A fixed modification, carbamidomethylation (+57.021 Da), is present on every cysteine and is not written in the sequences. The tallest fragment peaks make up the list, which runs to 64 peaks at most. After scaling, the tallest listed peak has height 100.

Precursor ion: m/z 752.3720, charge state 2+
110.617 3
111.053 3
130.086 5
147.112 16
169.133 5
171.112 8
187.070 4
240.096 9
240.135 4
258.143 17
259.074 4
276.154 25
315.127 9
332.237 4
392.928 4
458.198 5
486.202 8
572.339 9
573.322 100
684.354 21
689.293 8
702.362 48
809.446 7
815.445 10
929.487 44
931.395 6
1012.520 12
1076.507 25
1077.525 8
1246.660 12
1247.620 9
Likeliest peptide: IGEQM(ox)NIEPSIQ(deam)K - 99%
Precursor mass error: +0.5 ppm
Explained intensity: 72%
Bond coverage: 7 of 12
Protein match: PiggyBac transposable element-derived protein domain-containing protein (GSPATT00012475001, A0D1N4)
Position in protein: 1063-1075
Species: Paramecium tetraurelia
Matched peaks: [(130.086, "y1-NH3"), (147.112, "y1"), (171.112, "b2"), (187.070, "int(GE)"), (258.143, "y2-H2O"), (276.154, "y2"), (315.127, "int(GEQ)"), (573.322, "y5"), (684.354, "y6-H2O"), (689.293, "b6"), (702.362, "y6"), (815.445, "y7"), (929.487, "y8"), (1012.520, "y9-CH4SO")]

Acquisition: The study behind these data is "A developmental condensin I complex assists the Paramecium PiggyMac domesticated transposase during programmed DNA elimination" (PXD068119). The sample was obtained from Paramecium tetraurelia. Protein digestion was performed with trypsin. Acquired on timsTOF Pro 2.